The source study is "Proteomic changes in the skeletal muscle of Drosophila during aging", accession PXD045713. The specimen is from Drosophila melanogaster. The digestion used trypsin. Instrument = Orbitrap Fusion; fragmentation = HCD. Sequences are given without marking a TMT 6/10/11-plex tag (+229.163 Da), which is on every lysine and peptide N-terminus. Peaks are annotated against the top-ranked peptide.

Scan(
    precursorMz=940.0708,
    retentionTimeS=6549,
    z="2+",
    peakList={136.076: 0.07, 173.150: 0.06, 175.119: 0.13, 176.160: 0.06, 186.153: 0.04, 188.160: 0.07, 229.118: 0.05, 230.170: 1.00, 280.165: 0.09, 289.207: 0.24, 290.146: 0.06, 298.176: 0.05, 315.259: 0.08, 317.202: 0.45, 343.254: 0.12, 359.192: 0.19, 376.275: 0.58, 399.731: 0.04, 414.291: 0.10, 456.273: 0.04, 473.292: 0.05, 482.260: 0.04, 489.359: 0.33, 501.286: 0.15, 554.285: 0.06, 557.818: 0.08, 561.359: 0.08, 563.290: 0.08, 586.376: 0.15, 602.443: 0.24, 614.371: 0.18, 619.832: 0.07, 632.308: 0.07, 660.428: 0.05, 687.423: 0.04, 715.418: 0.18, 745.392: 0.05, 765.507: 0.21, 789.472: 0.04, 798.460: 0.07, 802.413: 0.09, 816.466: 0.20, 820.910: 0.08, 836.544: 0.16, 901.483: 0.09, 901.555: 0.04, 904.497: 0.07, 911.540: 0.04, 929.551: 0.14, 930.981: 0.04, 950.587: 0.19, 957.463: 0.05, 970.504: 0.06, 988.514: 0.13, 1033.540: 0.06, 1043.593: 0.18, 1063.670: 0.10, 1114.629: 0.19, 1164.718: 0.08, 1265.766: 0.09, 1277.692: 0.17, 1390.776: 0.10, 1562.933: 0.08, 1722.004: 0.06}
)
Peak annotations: imm. Y 136.076, whole tag 230.170, internal PSL-H2O 280.165, a1 289.207, internal PSL 298.176, b1 317.202, y1 376.275, a3 473.292, y2 489.359, b3 501.286, a4 586.376, y3 602.443, b4 614.371, a5 687.423, b5 715.418, y4 765.507, b6-H2O 798.460, b6 816.466, y5 836.544, a7 901.555, b7-H2O 911.540, b7 929.551, y6 950.587, b8 1043.593, y7 1063.670, b9 1114.629, y8 1164.718, y9 1265.766, b10 1277.692, b11 1390.776, y12 1562.933
Best hit: SPSLTTLNAYLIK (very strong)
Mods: only the fixed ones
Monoisotopic mass: 1878.1232 Da
Error: +2.0 ppm
Measured neutral mass: 1878.127 Da